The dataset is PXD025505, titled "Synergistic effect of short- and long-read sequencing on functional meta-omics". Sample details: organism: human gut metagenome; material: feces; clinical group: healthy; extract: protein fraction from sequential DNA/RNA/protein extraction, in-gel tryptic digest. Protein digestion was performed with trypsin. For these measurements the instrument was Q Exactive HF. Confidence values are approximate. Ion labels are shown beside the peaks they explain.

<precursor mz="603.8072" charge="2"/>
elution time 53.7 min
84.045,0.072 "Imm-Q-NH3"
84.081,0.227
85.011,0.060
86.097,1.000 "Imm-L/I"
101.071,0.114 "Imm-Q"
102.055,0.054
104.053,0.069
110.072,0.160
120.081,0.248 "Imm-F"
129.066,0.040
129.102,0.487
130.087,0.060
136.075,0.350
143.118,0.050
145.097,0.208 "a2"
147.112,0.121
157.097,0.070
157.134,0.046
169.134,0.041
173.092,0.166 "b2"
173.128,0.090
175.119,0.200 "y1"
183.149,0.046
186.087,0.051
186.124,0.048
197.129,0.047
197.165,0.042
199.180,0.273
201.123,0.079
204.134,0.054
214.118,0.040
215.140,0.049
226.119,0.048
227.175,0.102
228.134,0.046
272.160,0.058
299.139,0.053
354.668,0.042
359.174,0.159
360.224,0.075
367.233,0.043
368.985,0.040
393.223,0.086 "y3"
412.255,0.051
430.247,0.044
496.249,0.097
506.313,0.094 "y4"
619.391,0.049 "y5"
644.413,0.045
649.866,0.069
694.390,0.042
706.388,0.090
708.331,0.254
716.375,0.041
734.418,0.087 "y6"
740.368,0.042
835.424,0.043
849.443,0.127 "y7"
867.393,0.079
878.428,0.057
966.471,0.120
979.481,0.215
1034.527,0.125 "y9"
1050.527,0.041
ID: TAGQDDIIAFR [tentative] or TAGQDDILAFR [tentative]
The I/L forms fit the peaks equally well.